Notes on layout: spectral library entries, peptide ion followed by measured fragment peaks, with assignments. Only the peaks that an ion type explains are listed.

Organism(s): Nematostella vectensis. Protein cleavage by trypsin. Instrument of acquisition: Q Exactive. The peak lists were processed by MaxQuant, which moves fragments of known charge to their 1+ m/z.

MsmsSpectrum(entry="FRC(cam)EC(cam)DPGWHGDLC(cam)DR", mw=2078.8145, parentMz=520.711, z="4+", peak_list={155.082: (32, "internal PG"), 159.092: (135, "immonium W"), 175.119: (92, "y1+"), 213.086: (17, "internal DP"), 276.064: (40, "internal C(cam)D"), 287.151: (93, "b2-NH3+"), 290.081: (13, "internal C(cam)E"), 297.129: (46, "b4++"), 304.177: (75, "b2+"), 324.144: (17, "internal WH"), 341.161: (58, "internal PGW"), 377.144: (30, "b5++"), 381.168: (26, "internal GWH"), 389.149: (13, "internal DLC(cam)"), 450.176: (33, "y3+"), 464.206: (38, "b3+"), 478.219: (27, "internal PGWH"), 529.728: (18, "y8++"), 563.261: (124, "y4+"), 565.255: (126, "a4+"), 593.251: (205, "b4+"), 650.267: (31, "internal PGWHGD"), 664.276: (13, "y11++"), 678.284: (32, "y5+"), 735.308: (377, "y6+"), 753.280: (16, "b5+"), 868.303: (93, "b6+"), 872.367: (488, "y7+"), 1115.469: (187, "y9+"), 1194.511: (71, "y10-H2O+"), 1212.520: (1000, "y10+")})
How sure: very strong, 99%

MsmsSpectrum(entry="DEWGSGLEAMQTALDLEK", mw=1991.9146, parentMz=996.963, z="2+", peak_list={147.113: (200, "y1+"), 159.092: (1000, "immonium W"), 201.123: (147, "internal LD-CO"), 217.081: (133, "a2+"), 229.118: (119, "internal LD"), 245.077: (156, "b2+"), 258.144: (140, "y2-H2O+"), 276.156: (109, "y2+"), 331.143: (93, "internal WGS"), 389.239: (161, "y3+"), 488.174: (175, "b4+"), 504.268: (358, "y4+"), 617.356: (218, "y5+"), 688.389: (305, "y6+"), 789.435: (277, "y7+"), 900.468: (196, "y8-NH3+"), 917.493: (134, "y8+"), 1048.533: (626, "y9+"), 1119.574: (701, "y10+"), 1230.612: (110, "y11-H2O+"), 1248.614: (817, "y11+"), 1361.690: (121, "y12+"), 1418.718: (432, "y13+"), 1505.744: (194, "y14+"), 1562.778: (293, "y15+")})
How sure: very strong, 99%

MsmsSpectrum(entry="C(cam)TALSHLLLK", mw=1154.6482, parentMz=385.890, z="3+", peak_list={84.081: (384, "immonium K-NH3"), 86.097: (1000, "immonium L/I"), 110.072: (247, "immonium H"), 129.102: (323, "y1-H2O+"), 130.086: (265, "y1-NH3+"), 133.043: (275, "a1+"), 145.097: (131, "internal TA-CO"), 147.113: (314, "y1+"), 157.134: (326, "internal AL-CO"), 173.092: (91, "internal TA"), 185.129: (90, "internal AL"), 199.180: (53, "internal LL-CO"), 201.123: (36, "internal LS"), 225.099: (58, "internal SH"), 227.175: (55, "internal LL"), 234.091: (132, "a2+"), 251.150: (35, "internal HL"), 260.197: (133, "y2+"), 262.086: (55, "b2+"), 315.113: (34, "b3-H2O+"), 333.122: (36, "b3+"), 338.182: (120, "internal LSH"), 373.281: (99, "y3+"), 451.267: (113, "internal LSHL"), 486.365: (117, "y4+"), 623.424: (129, "y5+"), 642.302: (42, "a6+"), 652.286: (65, "b6-H2O+"), 670.297: (122, "b6+"), 692.445: (40, "y6-H2O+"), 710.455: (448, "y6+"), 765.370: (42, "b7-H2O+"), 783.380: (80, "b7+"), 823.539: (268, "y7+"), 894.577: (141, "y8+"), 995.623: (34, "y9+")})
How sure: very strong, 99%